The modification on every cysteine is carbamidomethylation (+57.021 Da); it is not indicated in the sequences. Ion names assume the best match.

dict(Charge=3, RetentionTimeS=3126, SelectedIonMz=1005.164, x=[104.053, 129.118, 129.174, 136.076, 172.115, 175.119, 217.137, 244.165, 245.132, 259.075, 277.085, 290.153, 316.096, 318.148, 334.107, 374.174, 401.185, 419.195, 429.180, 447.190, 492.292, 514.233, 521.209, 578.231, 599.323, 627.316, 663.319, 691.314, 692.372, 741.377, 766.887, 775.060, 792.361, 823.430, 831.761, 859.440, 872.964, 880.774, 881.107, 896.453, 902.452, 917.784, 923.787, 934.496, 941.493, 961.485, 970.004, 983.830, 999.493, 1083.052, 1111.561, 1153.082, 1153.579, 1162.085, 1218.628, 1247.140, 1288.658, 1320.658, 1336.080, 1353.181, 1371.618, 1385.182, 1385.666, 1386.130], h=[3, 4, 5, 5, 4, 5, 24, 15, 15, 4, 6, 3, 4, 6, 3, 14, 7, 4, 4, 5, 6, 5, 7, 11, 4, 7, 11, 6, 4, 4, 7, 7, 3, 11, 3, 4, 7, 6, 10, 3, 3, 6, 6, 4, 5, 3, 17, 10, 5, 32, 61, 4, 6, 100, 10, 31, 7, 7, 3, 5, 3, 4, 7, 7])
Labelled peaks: 104.053 imm(M) | 175.119 y1 | 217.137 a2 | 245.132 b2 | 259.075 internal-EM[Oxidation]-H2O | 277.085 internal-EM[Oxidation] | 316.096 internal-EM[Oxidation]G-H2O | 318.148 internal-M[Oxidation]GI | 334.107 internal-EM[Oxidation]G | 374.174 b3 | 419.195 internal-M[Oxidation]GIT | 447.190 internal-LEM[Oxidation]G | 492.292 y4 | 514.233 b5-CH4SO | 521.209 b4 | 578.231 b5 | 627.316 b6-CH4SO | 663.319 a6 | 691.314 b6 | 692.372 y6 | 766.887 y13++ | 792.361 b7 | 823.430 y14++ | 872.964 y15++ | 880.774 y24+++ | 881.107 y24+++ 13C | 902.452 b17-H2O++ | 923.787 y25+++ | 934.496 y8 | 941.493 y16++ | 961.485 y17-NH3++ | 970.004 y17++ | 983.830 p-CH4SO+++ | 999.493 p-NH3+++ | 1083.052 y19++ | 1111.561 y20++ | 1153.082 y21-H2O++ | 1153.579 y21-NH3++ | 1162.085 y21++ | 1218.628 y22++ | 1247.140 y23++ | 1288.658 y24-CH4SO++ | 1320.658 y24++ | 1353.181 y25-CH4SO++ | 1385.182 y25++
Leading candidate: MLEM[Oxidation]GITGPEGHVLSRPEELEAEAVFR (prob. 99%)
PTMs: oxidation on M4 | Elemental formula: C130H209N35O43S2 | Calculated mass: 3012.4685 Da | Share of listed intensity explained: 84% | Bonds covered: 16 of 26 | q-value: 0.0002 | Source protein: Dihydropyrimidinase-related protein 3 (DPYSL3, Q14195) | Neutral mass: 3012.470 Da

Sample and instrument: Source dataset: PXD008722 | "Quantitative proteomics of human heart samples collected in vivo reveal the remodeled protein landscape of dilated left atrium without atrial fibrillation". The sample was sourced from Homo sapiens. Sample details: material: right atrium biopsy; clinical group: mitral valve regurgitation; fraction: 1. Proteolytic enzyme: trypsin. Fragmentation: HCD; instrument: Q Exactive.